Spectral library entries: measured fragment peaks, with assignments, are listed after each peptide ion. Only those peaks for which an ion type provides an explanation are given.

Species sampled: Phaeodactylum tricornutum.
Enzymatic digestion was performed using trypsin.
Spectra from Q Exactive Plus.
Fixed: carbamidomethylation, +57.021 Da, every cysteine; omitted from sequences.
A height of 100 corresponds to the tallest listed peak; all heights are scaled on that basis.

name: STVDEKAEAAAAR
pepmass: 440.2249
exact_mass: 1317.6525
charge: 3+
mz_values: [102.055, 161.092, 175.119, 189.087, 394.225, 449.737, 458.744, 459.267, 516.259, 588.305, 659.343]
intensity_values: [23, 67, 72, 20, 14, 20, 15, 45, 37, 50, 100]
ion: ["imm(E)", "a2", "y1", "b2", "y8(2+)", "y9-H2O(2+)", "y9(2+)", "y5", "y10(2+)", "y6", "y7"]
Posterior probability: 0.99

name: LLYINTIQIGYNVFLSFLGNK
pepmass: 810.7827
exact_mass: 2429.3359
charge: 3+
mz_values: [199.180, 227.176, 261.156, 285.155, 318.177, 390.237, 431.259, 578.331, 665.363, 778.445, 925.516, 1024.578]
intensity_values: [84, 34, 26, 33, 85, 23, 49, 23, 66, 57, 100, 17]
ion: ["a2", "b2", "y2", "int. LGN", "y3", "b3", "y4", "y5", "y6", "y7", "y8", "y9"]
Posterior probability: 0.99

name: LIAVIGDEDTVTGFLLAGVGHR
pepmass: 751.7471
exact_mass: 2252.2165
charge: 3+
mz_values: [171.112, 173.128, 175.118, 183.112, 185.128, 185.164, 199.179, 201.122, 213.159, 227.174, 245.075, 284.196, 286.139, 298.211, 369.199, 369.283, 397.278, 417.122, 525.287, 596.323, 709.407, 822.493, 872.432, 969.562, 1026.582, 1127.629, 1226.696, 1327.745, 1442.762, 1743.858]
intensity_values: [16, 44, 34, 8, 8, 17, 99, 38, 12, 100, 10, 20, 8, 84, 23, 19, 28, 9, 47, 50, 44, 28, 11, 16, 57, 93, 21, 15, 11, 9]
ion: ["int. AV", "int. TV-CO", "y1", "int. TV-H2O", "int. IA", "int. VI-CO", "a2", "int. TV", "int. VI", "b2", "int. DE", "int. IAV", "int. IGD", "b3", "y3", "a4", "b4", "int. GDED", "y5", "y6", "y7", "y8", "y17(2+)", "y9", "y10", "y11", "y12", "y13", "y14", "y17"]
Posterior probability: 0.99